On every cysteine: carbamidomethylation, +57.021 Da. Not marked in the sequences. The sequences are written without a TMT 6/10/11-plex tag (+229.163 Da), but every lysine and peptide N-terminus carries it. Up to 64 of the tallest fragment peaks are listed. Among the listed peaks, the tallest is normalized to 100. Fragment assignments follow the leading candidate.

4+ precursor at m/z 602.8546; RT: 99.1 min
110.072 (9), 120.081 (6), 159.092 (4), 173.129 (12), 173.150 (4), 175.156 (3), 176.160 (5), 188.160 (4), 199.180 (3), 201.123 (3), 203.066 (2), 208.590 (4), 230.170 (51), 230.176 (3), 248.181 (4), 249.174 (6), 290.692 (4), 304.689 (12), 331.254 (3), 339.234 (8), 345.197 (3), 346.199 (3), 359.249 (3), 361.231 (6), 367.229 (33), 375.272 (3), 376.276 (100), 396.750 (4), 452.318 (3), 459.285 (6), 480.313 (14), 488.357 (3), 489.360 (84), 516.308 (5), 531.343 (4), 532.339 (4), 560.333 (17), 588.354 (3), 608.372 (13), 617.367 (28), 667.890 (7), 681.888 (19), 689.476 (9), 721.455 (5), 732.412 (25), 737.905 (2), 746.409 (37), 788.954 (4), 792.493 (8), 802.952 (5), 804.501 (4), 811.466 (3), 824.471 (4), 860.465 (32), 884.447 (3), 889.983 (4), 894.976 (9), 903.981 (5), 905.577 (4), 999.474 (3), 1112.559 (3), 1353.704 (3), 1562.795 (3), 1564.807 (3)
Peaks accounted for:
* 376.276 = y1+ +K
* 489.360 = y2+ +I
* 689.476 = y4+ +SL
* 804.501 = y5+ +D
* 367.229 = b1+ +H
* 480.313 = b2+ +L
* 608.372 = b3+ +Q
* 304.689 = b3++
* 721.455 = b4+ +L
* 361.231 = b4++
* 792.493 = b5+ +A
* 396.750 = b5++
* 905.577 = b6+ +I
* 531.343 = b7++ +R
* 617.367 = b9++ +GD
* 681.888 = b10++ +E
* 746.409 = b11++ +E
* 802.952 = b12++ +L
* 860.465 = b13++ +D
* 903.981 = b14++ +S
* 359.249 = y1-NH3+
* 894.976 = b14-H2O++
* 339.234 = a1+
* 452.318 = a2+
* 173.129 = internal SL-CO
* 201.123 = internal SL
* 203.066 = internal DS
* 110.072 = Imm-H
* 230.170 = intact tag
Hits:
  HLQLAIRGDEELDSLIK: 0.99
Modified residues: only the fixed ones
Chemical formula: C101[13C]8H184N26[15N]2O32
Mass error: +2.2 ppm
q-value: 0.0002
Precursor neutral mass: 2407.389 Da
Order taken from the database: G8-D9

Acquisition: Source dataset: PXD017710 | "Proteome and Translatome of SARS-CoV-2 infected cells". Sample source (organism): Homo sapiens. Sample conditions: run type: fraction series; material: cells; fraction: 5. Proteolysis was carried out with trypsin. Mass spectrometer: Q Exactive HF. Fragmentation method: HCD.